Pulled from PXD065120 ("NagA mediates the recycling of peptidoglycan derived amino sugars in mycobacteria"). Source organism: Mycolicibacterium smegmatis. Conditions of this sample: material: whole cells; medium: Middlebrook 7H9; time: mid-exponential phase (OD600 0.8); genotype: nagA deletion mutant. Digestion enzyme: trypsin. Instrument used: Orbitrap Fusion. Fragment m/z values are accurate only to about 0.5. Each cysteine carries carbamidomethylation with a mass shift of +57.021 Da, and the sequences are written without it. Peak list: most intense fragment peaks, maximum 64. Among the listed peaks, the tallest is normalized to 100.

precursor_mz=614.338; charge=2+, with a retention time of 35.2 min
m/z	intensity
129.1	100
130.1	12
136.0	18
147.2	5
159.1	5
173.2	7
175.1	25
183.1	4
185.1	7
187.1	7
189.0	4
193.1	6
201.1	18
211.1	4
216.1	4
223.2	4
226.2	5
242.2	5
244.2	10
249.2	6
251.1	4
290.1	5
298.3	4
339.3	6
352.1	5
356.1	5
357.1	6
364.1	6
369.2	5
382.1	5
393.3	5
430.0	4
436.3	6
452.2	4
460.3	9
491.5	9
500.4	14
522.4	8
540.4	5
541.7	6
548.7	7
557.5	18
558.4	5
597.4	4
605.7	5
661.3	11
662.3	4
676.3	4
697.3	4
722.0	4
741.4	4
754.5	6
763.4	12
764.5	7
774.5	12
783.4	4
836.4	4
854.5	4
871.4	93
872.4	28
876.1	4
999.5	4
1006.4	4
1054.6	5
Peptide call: DLKPLSAVNDR (very strong, 99%)
PTMs: none
Molecular formula: C52H90N16O18
Calculated monoisotopic mass: 1226.6619 Da
Matched intensity: 37%
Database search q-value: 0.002
Observed mass: 1226.661 Da
Fragment ions: 175.1 (y1) | 201.1 (a2) | 211.1 (b2-H2O) | 290.1 (y2) | 339.3 (b3-H2O) | 491.5 (y9-H2O 2+) | 500.4 (y9 2+) | 661.3 (y6) | 662.3 (y6 isotope) | 774.5 (y7) | 854.5 (y8-NH3) | 871.4 (y8) | 872.4 (y8 isotope) | 999.5 (y9)